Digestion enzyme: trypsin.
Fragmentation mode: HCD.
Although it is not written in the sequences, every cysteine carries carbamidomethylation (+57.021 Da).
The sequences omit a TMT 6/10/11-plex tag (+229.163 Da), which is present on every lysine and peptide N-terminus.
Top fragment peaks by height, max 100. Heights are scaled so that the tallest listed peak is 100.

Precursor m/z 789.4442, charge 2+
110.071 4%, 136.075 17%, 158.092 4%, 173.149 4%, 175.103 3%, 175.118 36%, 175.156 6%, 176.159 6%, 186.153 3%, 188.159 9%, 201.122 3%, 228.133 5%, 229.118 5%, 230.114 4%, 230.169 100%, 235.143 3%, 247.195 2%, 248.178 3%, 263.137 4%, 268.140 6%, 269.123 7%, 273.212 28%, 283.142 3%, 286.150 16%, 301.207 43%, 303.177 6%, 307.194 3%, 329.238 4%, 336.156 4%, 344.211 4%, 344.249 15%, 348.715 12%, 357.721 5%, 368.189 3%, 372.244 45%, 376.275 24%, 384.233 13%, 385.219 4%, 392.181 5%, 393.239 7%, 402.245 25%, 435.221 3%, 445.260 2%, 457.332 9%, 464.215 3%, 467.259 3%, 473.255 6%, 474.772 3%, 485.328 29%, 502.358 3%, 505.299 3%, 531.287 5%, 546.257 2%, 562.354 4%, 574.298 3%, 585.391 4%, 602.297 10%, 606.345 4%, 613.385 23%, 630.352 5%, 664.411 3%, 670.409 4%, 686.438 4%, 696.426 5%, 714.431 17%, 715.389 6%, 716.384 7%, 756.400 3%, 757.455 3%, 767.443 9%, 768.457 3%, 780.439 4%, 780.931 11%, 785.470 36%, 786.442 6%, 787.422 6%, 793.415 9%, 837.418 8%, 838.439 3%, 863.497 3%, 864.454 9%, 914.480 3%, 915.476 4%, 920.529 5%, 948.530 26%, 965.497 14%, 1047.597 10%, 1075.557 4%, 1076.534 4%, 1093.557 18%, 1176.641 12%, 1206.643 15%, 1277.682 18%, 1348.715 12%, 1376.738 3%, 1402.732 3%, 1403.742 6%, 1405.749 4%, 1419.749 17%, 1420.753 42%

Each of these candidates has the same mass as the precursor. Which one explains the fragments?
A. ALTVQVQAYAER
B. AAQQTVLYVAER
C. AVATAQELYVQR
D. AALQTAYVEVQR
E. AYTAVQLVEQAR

D

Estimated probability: 0.99
Peak labels:
Imm-Y	136.075
y1-NH3	158.092
y1	175.118
int VE-CO	201.122
int VQ	228.133
int VE	229.118
int QT	230.114
whole tag	230.169
int YV-CO	235.143
int YV	263.137
a1	273.212
y2-NH3	286.150
b1	301.207
y2	303.177
int TAY	336.156
a2	344.249
b2	372.244
y3-H2O	384.233
y3-NH3	385.219
int YVE	392.181
y3	402.245
int TAYV	435.221
a3	457.332
int QTAY	464.215
b3	485.328
y4	531.287
a4	585.391
b4	613.385
y5	630.352
a5	686.438
b5-H2O	696.426
b5	714.431
parent-H2O^2+	780.439
parent-NH3^2+	780.931
b6	785.470
y6	793.415
y7	864.454
b7	948.530
y8	965.497
b8	1047.597
y9-H2O	1075.557
y9-NH3	1076.534
y9	1093.557
b9	1176.641
y10	1206.643
y11	1277.682